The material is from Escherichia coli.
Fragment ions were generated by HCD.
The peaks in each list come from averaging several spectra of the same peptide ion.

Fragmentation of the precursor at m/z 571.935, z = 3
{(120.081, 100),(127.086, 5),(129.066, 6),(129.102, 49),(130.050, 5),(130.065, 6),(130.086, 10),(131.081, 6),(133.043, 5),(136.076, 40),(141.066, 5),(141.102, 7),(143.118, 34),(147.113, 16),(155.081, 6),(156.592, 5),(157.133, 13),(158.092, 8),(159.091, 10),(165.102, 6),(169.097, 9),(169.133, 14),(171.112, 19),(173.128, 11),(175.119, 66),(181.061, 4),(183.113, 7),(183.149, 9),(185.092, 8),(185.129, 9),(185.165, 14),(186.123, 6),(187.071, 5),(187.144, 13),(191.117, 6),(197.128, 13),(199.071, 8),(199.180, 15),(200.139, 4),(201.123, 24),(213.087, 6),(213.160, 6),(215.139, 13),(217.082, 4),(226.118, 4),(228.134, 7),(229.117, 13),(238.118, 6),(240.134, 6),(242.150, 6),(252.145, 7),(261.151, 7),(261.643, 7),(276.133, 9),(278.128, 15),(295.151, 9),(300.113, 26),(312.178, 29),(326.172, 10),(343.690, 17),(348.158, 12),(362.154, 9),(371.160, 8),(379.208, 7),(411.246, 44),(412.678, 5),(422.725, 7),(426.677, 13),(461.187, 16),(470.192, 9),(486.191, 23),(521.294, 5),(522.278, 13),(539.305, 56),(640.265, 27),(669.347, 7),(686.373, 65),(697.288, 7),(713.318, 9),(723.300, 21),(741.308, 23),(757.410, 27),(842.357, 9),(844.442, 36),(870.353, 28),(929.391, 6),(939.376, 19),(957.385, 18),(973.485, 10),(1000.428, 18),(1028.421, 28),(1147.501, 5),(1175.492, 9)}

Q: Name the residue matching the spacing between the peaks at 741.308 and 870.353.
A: The two peaks differ by 129.045; this matches glutamate (E), residue mass 129.043.

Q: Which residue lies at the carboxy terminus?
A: Arginine, R.

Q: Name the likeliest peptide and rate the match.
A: C(+39.99)RWPGTESAFQVHR
How sure: 99%

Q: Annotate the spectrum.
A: 175.119 (y1+ +R); 312.178 (y2+ +H); 156.592 (y2++); 411.246 (y3+ +V); 539.305 (y4+ +Q); 686.373 (y5+ +F); 343.690 (y5++); 757.410 (y6+ +A); 379.208 (y6++); 844.442 (y7+ +S); 422.725 (y7++); 973.485 (y8+ +E); 300.113 (b2+ +C(+39.99)R); 486.191 (b3+ +W); 640.265 (b5+ +PG); 741.308 (b6+ +T); 371.160 (b6++); 870.353 (b7+ +E); 957.385 (b8+ +S); 1028.421 (b9+ +A); 1175.492 (b10+ +F); 158.092 (y1-NH3+); 295.151 (y2-NH3+); 521.294 (y4-H2O+); 522.278 (y4-NH3+); 261.643 (y4-NH3++); 669.347 (y5-NH3+); 723.300 (b6-H2O+); 362.154 (b6-H2O++); 426.677 (b7-H2O++); 939.376 (b8-H2O+); 470.192 (b8-H2O++); 713.318 (a6+); 842.357 (a7+); 929.391 (a8+); 1000.428 (a9+); 1147.501 (a10+); 127.086 (int(PG-CO)); 155.081 (int(PG)); 199.071 (int(ES-H2O)); 200.139 (int(QV-CO)); 217.082 (int(ES)); 228.134 (int(QV)); 276.133 (int(FQ)); 120.081 (imm. F); 159.091 (imm. W)

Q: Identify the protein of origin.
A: Uncharacterized N-acetyltransferase YhbS (yhbS, P63417), residues 132 to 145.

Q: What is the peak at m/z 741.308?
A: m/z 741.308 represents b6+, namely the first 6 residues (CRWPGT), charge 1+.

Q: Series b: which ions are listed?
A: b2, b3, b5, b6, b7, b8, b9 and b10.

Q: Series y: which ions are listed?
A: y1, y2, y3, y4, y5, y6, y7 and y8.